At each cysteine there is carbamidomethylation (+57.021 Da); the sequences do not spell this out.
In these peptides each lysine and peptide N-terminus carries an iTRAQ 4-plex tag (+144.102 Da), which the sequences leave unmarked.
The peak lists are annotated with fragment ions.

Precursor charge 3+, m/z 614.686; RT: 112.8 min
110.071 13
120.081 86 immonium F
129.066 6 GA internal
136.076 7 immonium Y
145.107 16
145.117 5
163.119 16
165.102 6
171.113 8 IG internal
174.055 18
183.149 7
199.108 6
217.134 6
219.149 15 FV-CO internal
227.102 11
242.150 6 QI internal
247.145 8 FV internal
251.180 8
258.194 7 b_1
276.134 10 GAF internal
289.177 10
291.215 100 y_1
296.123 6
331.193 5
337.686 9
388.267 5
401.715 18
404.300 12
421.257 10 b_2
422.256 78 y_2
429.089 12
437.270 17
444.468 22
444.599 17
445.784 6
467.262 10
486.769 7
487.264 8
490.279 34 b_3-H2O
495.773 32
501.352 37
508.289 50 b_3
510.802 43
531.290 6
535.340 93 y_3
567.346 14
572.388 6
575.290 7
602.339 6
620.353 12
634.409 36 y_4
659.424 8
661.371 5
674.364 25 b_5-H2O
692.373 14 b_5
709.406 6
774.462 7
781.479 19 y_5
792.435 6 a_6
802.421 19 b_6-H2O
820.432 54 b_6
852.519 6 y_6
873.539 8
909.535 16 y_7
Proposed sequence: LYSPSQIGAFVLMK - 99%
Elemental formula: C81[13C]6H140N18[15N]2O21S
Cleavages seen: 12 of 13
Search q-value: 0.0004
Organism: Homo sapiens

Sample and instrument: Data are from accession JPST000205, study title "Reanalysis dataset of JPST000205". The sample derives from Homo sapiens. Protease for the digest: trypsin. These spectra were measured on LTQ Orbitrap Velos.